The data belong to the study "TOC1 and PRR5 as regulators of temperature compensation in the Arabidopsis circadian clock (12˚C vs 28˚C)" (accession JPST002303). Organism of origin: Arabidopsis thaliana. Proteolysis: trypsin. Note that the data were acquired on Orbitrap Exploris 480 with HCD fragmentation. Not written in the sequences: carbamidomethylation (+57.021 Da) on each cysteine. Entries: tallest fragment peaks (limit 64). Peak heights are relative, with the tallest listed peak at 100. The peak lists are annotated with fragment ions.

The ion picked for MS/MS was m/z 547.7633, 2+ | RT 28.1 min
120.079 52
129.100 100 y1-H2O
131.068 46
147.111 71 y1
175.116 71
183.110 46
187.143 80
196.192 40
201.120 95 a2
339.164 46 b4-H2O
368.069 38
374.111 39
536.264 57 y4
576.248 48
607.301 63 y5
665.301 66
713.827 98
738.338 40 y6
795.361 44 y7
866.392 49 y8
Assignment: EVAGMAPYEK
Reliability: 99%
Also possible: none
Elemental formula: C48H75N11O16S
Monoisotopic mass: 1093.5114 Da
Precursor error: +0.6 ppm
Bonds covered: 6 of 9